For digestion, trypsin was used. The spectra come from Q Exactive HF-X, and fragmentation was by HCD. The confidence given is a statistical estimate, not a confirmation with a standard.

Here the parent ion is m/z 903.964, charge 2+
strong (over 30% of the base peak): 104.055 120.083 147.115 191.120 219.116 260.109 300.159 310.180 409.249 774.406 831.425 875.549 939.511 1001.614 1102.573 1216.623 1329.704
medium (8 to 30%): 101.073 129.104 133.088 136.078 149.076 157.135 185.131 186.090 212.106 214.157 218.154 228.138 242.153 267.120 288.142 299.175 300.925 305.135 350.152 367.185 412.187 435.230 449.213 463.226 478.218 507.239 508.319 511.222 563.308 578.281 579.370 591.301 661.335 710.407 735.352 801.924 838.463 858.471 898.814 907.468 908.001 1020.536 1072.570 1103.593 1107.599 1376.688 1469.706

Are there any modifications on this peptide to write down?
No, nothing to report.

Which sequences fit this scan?
AFMQLNYTQMAVVYK (prob. 99%)

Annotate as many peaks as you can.
1216.623 → y_10
219.116 → b_2
104.055 → imm(M)
120.083 → imm(F)
310.180 → y_2
939.511 → y_8
191.120 → a_2
409.249 → y_3
1329.704 → y_11
1102.573 → y_9
147.115 → y_1
136.078 → imm(Y)
129.104 → y_1-H2O
478.218 → b_4
508.319 → y_4
101.073 → imm(Q)
710.407 → y_6
838.463 → y_7
591.301 → b_5
563.308 → a_5

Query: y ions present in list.
y1, y2, y3, y4, y6, y7, y8, y9, y10 and y11.